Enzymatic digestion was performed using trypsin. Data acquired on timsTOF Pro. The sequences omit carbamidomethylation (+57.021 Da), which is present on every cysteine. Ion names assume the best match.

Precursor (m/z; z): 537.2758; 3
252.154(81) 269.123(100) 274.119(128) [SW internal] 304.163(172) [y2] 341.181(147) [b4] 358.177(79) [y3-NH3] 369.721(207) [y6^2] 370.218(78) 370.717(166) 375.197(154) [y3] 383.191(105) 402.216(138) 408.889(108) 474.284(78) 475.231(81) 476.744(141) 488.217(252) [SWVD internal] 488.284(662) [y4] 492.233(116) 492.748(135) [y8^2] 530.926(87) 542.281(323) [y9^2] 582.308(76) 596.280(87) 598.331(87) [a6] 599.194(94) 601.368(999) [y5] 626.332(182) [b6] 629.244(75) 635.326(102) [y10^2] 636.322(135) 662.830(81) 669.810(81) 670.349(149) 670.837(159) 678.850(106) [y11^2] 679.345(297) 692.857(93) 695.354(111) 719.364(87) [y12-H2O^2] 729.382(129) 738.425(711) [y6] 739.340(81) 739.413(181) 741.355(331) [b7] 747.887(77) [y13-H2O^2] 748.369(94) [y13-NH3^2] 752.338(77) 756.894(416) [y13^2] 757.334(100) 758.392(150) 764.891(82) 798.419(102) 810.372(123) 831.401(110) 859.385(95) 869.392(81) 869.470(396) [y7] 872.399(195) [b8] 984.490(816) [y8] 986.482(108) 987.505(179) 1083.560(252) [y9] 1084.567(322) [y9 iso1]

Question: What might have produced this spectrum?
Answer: PGVSWVDMHLLAER (0.99)

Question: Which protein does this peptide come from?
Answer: Xaa-Pro dipeptidase (XAT740_LOCUS53555, A0A816DVH0, Adineta ricciae), residues 325 to 338 (not unique: other genes encoding it, 3).

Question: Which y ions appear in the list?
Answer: y2, y3, y4, y5, y6, y7, y8, y9, y10, y11 and y13.